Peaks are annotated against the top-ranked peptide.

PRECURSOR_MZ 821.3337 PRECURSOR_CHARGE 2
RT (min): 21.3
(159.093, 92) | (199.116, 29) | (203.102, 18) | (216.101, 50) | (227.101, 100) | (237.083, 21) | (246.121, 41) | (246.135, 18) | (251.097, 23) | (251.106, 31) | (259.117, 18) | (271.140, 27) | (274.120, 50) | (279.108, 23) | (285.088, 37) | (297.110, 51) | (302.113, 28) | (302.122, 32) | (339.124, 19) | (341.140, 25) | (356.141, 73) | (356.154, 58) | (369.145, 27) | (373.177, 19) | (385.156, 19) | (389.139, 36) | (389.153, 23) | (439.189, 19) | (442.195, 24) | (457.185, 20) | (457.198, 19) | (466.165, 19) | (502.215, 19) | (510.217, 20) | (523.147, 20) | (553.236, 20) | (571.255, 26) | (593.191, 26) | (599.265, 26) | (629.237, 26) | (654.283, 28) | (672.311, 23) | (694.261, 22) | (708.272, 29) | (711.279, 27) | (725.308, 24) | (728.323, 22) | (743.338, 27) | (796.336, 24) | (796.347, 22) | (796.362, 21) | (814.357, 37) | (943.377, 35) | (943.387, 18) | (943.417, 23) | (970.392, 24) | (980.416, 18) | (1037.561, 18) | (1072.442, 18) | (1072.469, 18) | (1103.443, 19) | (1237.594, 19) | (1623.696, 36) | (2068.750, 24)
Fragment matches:
mz,ion
297.110,y2 +DY
970.392,y8
216.101,b2 +TN
442.195,b4 +PE
571.255,b5 +E
672.311,b6 +T
743.338,b7 +A
814.357,b8 +A
943.387,b9 +E
1072.442,b10 +E
279.108,y2-H2O
553.236,b5-H2O
654.283,b6-H2O
725.308,b7-H2O
796.347,b8-H2O
373.177,internal-ETAA
389.153,internal-SWD
457.198,internal-PEET
599.265,internal-PEETAA
159.093,Imm-W
Top candidate: TNPEETAAEESWDY (99%)
PTMs: none
Monoisotopic mass: 1640.6478 Da
Backbone bonds with an ion: 9 of 13
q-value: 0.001
Source protein: Leukocyte antigen CD37 (CD37, P11049)
Protein positions: 132-145
Residues the ladder does not order: T1-N2, P3-E4, S11-W12, D13-Y14

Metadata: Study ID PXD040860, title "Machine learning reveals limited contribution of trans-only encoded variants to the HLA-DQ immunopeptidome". In terms of species, the sample is from Homo sapiens. Recorded for this sample: run type: fraction series; strain: IHW09093; material: HLA-homozygous B lymphoblastoid cells; medium: RPMI with 15% fetal bovine serum and sodium pyruvate; extract: HLA-DQ-bound peptides (SPVL3 antibody affinity eluate); fraction: RP-HPLC fraction 21. The peptides went into the measurement without being digested by a protease. What were the spectra measured on? TripleTOF 5600.